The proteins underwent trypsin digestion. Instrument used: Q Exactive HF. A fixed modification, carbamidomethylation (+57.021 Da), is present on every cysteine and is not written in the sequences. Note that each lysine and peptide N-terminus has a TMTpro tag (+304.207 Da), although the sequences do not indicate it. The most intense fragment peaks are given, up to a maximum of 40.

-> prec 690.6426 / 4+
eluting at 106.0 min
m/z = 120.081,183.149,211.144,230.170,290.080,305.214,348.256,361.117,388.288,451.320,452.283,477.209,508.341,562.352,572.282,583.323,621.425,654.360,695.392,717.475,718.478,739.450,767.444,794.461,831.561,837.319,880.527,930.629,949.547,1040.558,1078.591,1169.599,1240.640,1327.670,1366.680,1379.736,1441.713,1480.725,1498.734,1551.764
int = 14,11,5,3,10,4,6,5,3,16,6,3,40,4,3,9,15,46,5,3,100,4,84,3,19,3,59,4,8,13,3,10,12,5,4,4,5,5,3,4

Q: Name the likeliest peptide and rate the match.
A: FMALICEASGGGAFLVLPLGK (very strong)

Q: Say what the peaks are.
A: 451.320 (y1), 508.341 (y2), 621.425 (y3), 718.478 (y4), 831.561 (y5), 930.629 (y6), 452.283 (b1), 583.323 (b2), 654.360 (b3), 767.444 (b4), 880.527 (b5), 1040.558 (b6), 1169.599 (b7), 1240.640 (b8), 1327.670 (b9), 1441.713 (b11), 1498.734 (b12), 1366.680 (b10-H2O), 1480.725 (b12-H2O), 1551.764 (b13-H2O), 739.450 (a4), 183.149 (internal LP-CO), 211.144 (internal LP), 290.080 (internal CE), 361.117 (internal CEA), 120.081 (imm. F), 305.214 (tag ion)

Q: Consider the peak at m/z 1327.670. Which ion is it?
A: m/z 1327.670 is identified as b9, representing the first 9 residues (FMALICEAS), charge 1+.

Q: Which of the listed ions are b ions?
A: b1, b2, b3, b4, b5, b6, b7, b8, b9, b11 and b12.